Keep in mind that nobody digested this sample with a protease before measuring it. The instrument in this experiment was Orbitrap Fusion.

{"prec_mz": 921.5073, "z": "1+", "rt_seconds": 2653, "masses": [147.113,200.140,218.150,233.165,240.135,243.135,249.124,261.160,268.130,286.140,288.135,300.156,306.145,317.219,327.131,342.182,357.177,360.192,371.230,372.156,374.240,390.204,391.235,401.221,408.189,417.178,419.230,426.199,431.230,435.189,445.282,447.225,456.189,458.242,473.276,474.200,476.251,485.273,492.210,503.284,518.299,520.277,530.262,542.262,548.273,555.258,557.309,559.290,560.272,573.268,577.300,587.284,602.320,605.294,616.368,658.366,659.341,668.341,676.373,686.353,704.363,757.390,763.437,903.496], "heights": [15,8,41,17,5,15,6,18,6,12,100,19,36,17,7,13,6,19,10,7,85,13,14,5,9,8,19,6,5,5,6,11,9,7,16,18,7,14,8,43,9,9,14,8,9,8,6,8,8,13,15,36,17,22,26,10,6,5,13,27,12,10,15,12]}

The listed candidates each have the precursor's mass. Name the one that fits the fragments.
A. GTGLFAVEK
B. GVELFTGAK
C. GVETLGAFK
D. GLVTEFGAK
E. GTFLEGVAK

E
Number of matched b and y ions: 3 for A, 4 for B, 2 for C, 4 for D and 12 for E.

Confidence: 0.99
Labelled peaks: 147.113 [y1]; 200.140 [y2-H2O]; 218.150 [y2]; 233.165 [int. FL-CO]; 243.135 [int. LE]; 249.124 [int. TF]; 261.160 [int. FL]; 268.130 [int. EGV-H2O]; 286.140 [int. EGV]; 300.156 [int. LEG]; 306.145 [b3]; 317.219 [y3]; 357.177 [int. EGVA]; 374.240 [y4]; 390.204 [int. FLE]; 391.235 [a4]; 401.221 [b4-H2O]; 419.230 [b4]; 447.225 [int. FLEG]; 485.273 [y5-H2O]; 503.284 [y5]; 520.277 [a5]; 530.262 [b5-H2O]; 548.273 [b5]; 577.300 [a6]; 587.284 [b6-H2O]; 605.294 [b6]; 616.368 [y6]; 686.353 [b7-H2O]; 704.363 [b7]; 757.390 [b8-H2O]; 763.437 [y7]; 903.496 [p-H2O]